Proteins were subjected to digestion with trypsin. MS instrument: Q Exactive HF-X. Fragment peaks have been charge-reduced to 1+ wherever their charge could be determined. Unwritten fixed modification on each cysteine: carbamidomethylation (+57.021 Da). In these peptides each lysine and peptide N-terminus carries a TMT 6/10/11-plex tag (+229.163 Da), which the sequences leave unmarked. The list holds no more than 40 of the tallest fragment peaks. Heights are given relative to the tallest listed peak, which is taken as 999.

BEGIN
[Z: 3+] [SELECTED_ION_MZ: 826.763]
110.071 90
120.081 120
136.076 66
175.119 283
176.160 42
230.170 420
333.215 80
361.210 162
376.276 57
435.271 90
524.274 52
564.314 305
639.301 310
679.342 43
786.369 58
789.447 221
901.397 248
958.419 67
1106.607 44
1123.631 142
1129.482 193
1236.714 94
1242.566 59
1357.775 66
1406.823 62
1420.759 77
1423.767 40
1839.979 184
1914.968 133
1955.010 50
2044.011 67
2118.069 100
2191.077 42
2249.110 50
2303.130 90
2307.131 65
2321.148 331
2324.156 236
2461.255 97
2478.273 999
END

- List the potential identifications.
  {"MYDFDGNGLISKDEFIR": "confident, 99%"}

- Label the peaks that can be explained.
  175.119 (y1), 435.271 (y3), 564.314 (y4), 679.342 (y5), 1123.631 (y7), 1236.714 (y8), 1406.823 (y10), 789.447 (y12(2+)), 1839.979 (y14), 1955.010 (y15), 2118.069 (y16), 361.210 (b1), 524.274 (b2), 639.301 (b3), 786.369 (b4), 901.397 (b5), 958.419 (b6), 1129.482 (b8), 1242.566 (b9), 1914.968 (b13), 2044.011 (b14), 2191.077 (b15), 1106.607 (y7-NH3), 333.215 (a1), 2478.273 (precursor), 120.081 (immonium F), 136.076 (immonium Y), 230.170 (cleaved tag)

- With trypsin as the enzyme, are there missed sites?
  It contains 1, located after K12.

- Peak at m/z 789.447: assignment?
  m/z 789.447 is identified as y12(2+), representing the last 12 residues (GNGLISKDEFIR), charge 2+.